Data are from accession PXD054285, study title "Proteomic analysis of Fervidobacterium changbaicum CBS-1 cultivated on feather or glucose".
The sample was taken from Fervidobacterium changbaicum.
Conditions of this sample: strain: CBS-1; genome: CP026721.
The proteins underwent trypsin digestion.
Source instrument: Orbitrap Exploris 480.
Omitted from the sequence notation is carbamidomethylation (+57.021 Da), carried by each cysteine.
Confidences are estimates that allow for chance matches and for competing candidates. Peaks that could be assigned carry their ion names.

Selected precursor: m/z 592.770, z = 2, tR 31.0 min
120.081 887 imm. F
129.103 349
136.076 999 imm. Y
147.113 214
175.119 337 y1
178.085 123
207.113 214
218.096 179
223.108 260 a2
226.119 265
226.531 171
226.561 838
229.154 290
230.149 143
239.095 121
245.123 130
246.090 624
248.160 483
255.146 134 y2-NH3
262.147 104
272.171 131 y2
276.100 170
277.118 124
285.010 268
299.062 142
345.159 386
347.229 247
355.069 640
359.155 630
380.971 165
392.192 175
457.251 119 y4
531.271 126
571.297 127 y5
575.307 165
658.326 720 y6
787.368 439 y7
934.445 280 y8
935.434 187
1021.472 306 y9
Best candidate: YSFESNANPR, confident
Chemical formula: C51H73N15O18; Calculated mass: 1183.5258 Da; Intensity explained: 38%; Bonds covered: 8 of 9; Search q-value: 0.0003; Neutral mass: 1183.525 Da; Peptide ends: one end was not made by the enzyme; Stretches of unproven order: A7-N8